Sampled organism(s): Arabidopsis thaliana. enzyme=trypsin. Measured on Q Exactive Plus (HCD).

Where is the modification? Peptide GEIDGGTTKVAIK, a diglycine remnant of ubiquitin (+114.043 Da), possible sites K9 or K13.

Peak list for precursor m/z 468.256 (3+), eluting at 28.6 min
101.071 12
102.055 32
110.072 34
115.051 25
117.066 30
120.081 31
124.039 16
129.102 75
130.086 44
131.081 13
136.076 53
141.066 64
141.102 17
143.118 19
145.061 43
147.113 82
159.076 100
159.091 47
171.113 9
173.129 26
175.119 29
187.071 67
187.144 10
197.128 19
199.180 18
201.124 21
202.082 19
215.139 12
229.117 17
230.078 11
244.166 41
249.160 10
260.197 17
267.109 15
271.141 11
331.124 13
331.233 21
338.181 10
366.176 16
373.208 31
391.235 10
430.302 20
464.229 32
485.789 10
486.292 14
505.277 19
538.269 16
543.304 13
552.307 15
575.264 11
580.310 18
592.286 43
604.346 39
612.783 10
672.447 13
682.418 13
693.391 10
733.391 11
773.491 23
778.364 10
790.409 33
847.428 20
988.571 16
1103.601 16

The assignment to K9 agrees with y1 at 147.113, y3 at 331.233 and y4 at 430.302, while the assignment to K13 does not. Site: K9. Peptide: GEIDGGTTK(+114.04)VAIK.

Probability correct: 0.99
Ion assignments: 102.06 (imm E), 129.10 (y1-H2O), 130.09 (y1-NH3), 147.11 (y1), 159.08 (a2), 187.07 (b2), 230.08 (int(DGG)), 260.20 (y2), 331.23 (y3), 430.30 (y4), 485.79 (y9-H2O^2), 543.30 (y10-H2O^2), 552.31 (y10^2), 672.45 (y5), 773.49 (y6), 988.57 (y9), 1103.60 (y10)
Apparently also in the isolation window: SGGEVNFPK/2 at m/z 467.73, with 145.06 (b2), 202.08 (b3), 244.17 (y2), 331.12 (b4), 391.24 (y3), 505.28 (y4), 604.35 (y5), 733.39 (y6), 790.41 (y7), 847.43 (y8)